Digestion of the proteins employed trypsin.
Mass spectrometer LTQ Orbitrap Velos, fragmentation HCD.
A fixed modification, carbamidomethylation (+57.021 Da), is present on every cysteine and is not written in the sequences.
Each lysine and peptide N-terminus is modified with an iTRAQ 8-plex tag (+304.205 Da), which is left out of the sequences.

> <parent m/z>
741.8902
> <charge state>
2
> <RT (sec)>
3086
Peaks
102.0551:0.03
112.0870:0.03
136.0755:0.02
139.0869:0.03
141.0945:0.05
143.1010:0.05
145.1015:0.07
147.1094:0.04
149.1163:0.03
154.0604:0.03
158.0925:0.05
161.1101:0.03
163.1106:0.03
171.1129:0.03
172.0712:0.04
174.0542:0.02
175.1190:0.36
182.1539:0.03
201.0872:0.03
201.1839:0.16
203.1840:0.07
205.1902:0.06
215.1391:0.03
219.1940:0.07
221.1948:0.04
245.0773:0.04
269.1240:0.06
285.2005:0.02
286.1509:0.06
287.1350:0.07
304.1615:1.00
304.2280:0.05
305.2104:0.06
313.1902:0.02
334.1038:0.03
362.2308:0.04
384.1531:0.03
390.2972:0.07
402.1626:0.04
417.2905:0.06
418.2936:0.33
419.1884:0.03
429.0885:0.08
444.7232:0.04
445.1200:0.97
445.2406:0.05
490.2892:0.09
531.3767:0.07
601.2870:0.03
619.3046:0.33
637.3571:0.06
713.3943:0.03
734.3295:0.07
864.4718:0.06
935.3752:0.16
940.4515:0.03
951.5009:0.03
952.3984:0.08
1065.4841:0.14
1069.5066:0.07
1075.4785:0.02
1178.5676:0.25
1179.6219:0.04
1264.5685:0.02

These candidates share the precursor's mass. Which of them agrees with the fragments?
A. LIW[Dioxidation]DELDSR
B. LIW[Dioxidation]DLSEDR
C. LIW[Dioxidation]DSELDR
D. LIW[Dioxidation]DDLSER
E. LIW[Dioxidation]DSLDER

Answer: E

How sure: highly likely, 90%
Interpreted peaks:
- immonium E, 102.0551
- immonium R-NH3, 112.0870
- y(1)-NH3, 158.0925
- y(1), 175.1190
- internal DE, 245.0773
- y(2)-H2O, 286.1509
- y(2)-NH3, 287.1350
- y(2), 304.1615
- tag ion, 305.2104
- internal W[Dioxidation]D, 334.1038
- a(1), 390.2972
- y(3)-NH3, 402.1626
- b(1), 418.2936
- y(3), 419.1884
- b(2), 531.3767
- y(5)-H2O, 601.2870
- y(5), 619.3046
- y(6), 734.3295
- b(4), 864.4718
- y(7)-NH3, 935.3752
- b(5), 951.5009
- y(7), 952.3984
- y(8), 1065.4841
- b(7), 1179.6219